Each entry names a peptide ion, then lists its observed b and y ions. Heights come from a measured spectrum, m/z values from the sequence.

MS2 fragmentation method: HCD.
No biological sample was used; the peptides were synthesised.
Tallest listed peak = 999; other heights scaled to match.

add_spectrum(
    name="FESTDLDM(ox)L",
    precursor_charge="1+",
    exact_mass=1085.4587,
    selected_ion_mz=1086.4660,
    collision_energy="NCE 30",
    mz_array=np.array([277.118, 279.137, 364.150, 394.164, 580.225, 693.309, 808.336]),
    intensity_array=np.array([999, 639, 300, 470, 500, 160, 300]),
    ion=["b2", "y2", "b3", "y3", "b5", "b6", "b7"]
)

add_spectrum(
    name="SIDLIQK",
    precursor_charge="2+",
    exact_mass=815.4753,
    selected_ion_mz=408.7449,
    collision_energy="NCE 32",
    mz_array=np.array([147.113, 201.123, 275.171, 316.150, 388.255, 429.234, 501.340, 616.366, 729.451]),
    intensity_array=np.array([130, 440, 470, 170, 260, 10, 180, 999, 30]),
    ion=["y1", "b2", "y2", "b3", "y3", "b4", "y4", "y5", "y6"]
)

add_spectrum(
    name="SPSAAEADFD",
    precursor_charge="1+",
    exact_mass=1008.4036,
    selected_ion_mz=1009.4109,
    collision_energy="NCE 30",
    mz_array=np.array([185.092, 272.124, 281.113, 343.161, 414.198, 543.241, 614.278, 729.305]),
    intensity_array=np.array([300, 619, 300, 639, 999, 739, 360, 809]),
    ion=["b2", "b3", "y2", "b4", "b5", "b6", "b7", "b8"]
)

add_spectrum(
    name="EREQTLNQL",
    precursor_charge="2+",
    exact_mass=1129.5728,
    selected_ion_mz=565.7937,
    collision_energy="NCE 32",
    mz_array=np.array([132.102, 260.160, 272.130, 286.151, 322.654, 374.203, 379.196, 415.194, 436.217, 500.246, 543.252, 644.300, 757.384, 871.427, 999.485]),
    intensity_array=np.array([140, 160, 20, 90, 110, 80, 20, 90, 70, 200, 350, 979, 999, 949, 200]),
    ion=["y1", "y2", "b4++", "b2", "b5++", "y3", "b6++", "b3", "b7++", "b8++", "b4", "b5", "b6", "b7", "b8"]
)

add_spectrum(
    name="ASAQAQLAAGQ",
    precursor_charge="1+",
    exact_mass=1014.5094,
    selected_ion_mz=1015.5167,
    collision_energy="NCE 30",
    mz_array=np.array([147.076, 159.076, 204.098, 275.135, 346.172, 358.172, 429.209, 459.256, 557.268, 587.315, 670.352, 741.389, 812.426]),
    intensity_array=np.array([200, 130, 320, 190, 180, 769, 709, 210, 789, 180, 999, 529, 240]),
    ion=["y1", "b2", "y2", "y3", "y4", "b4", "b5", "y5", "b6", "y6", "b7", "b8", "b9"]
)

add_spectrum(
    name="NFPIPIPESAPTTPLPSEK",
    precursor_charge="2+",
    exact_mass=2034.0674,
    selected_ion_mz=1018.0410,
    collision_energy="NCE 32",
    mz_array=np.array([147.113, 262.119, 276.155, 359.171, 363.187, 460.240, 472.255, 485.266, 569.308, 573.324, 670.377, 677.348, 682.392, 733.891, 771.425, 782.417, 838.959, 872.472, 887.485, 969.525, 1040.562, 1127.594, 1256.637, 1353.690, 1466.774, 1563.826, 1676.911, 1773.963]),
    intensity_array=np.array([20, 370, 20, 999, 20, 400, 120, 20, 50, 10, 390, 579, 50, 20, 80, 70, 10, 20, 30, 589, 90, 170, 40, 869, 30, 490, 10, 30]),
    ion=["y1", "b2", "y2", "b3", "y3", "y4", "b4", "y9++", "b5", "y5", "y6", "y13++", "b6", "y14++", "y7", "y15++", "y16++", "y8", "y17++", "y9", "y10", "y11", "y12", "y13", "y14", "y15", "y16", "y17"]
)

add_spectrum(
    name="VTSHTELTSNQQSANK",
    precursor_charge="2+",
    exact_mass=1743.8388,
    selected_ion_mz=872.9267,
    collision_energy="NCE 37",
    mz_array=np.array([147.113, 261.156, 332.193, 419.225, 425.214, 526.262, 547.283, 655.305, 768.389, 876.417, 977.465, 1090.549, 1219.591, 1320.639]),
    intensity_array=np.array([370, 929, 420, 999, 320, 569, 270, 729, 529, 380, 579, 430, 270, 519]),
    ion=["y1", "y2", "y3", "y4", "b4", "b5", "y5", "b6", "b7", "y8", "y9", "y10", "y11", "y12"]
)

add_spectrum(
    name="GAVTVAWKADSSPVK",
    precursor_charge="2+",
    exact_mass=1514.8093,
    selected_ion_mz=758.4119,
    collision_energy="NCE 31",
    mz_array=np.array([147.113, 228.134, 246.181, 329.182, 343.234, 428.250, 430.266, 499.287, 517.298, 544.790, 594.325, 632.325, 644.848, 685.367, 694.383, 703.362, 831.457, 999.526, 1017.536, 1088.573, 1173.590, 1187.642, 1288.690]),
    intensity_array=np.array([380, 310, 70, 480, 360, 150, 120, 200, 390, 160, 210, 110, 480, 180, 280, 390, 430, 170, 719, 999, 150, 290, 220]),
    ion=["y1", "b3", "y2", "b4", "y3", "b5", "y4", "b6", "y5", "y10++", "y11++", "y6", "y12++", "b7", "y13++", "y7", "y8", "b10", "y9", "y10", "b12", "y11", "y12"]
)

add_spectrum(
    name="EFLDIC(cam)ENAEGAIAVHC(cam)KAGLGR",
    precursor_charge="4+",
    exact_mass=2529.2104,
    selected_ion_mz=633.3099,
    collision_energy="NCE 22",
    mz_array=np.array([277.118, 390.202, 437.243, 449.737, 480.258, 499.272, 503.937, 505.229, 534.790, 541.951, 584.965, 591.332, 618.313, 626.851, 638.309, 655.362, 676.003, 714.346, 719.883, 752.040, 755.401, 812.423, 876.944, 956.959, 1021.430, 1092.467]),
    intensity_array=np.array([110, 30, 40, 10, 10, 20, 30, 40, 80, 40, 70, 100, 70, 50, 999, 370, 360, 400, 230, 230, 90, 100, 80, 60, 20, 20]),
    ion=["b2", "b3", "y13+++", "y8++", "y14+++", "y9++", "y15+++", "b4", "y10++", "y16+++", "y17+++", "y11++", "b5", "y12++", "y18+++", "y13++", "y19+++", "y20+++", "y14++", "y21+++", "y15++", "y16++", "y17++", "y18++", "b8", "b9"]
)

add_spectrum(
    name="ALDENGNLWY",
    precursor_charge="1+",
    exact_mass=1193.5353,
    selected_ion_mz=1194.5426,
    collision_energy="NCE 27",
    mz_array=np.array([185.128, 300.155, 368.160, 429.198, 481.245, 543.241, 600.262, 714.305, 766.352, 827.389, 895.394, 1013.469]),
    intensity_array=np.array([30, 70, 100, 70, 20, 100, 110, 370, 60, 999, 10, 240]),
    ion=["b2", "b3", "y2", "b4", "y3", "b5", "b6", "b7", "y6", "b8", "y7", "b9"]
)

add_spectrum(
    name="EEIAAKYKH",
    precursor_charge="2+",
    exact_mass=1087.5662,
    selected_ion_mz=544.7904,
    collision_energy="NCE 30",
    mz_array=np.array([156.077, 259.092, 359.206, 372.177, 415.748, 443.214, 447.235, 514.251, 575.330, 646.367, 717.404, 805.409, 830.488, 933.504]),
    intensity_array=np.array([999, 509, 120, 80, 230, 60, 70, 60, 120, 230, 390, 160, 210, 220]),
    ion=["y1", "b2", "y6++", "b3", "y7++", "b4", "y3", "b5", "y4", "y5", "y6", "b7", "y7", "b8"]
)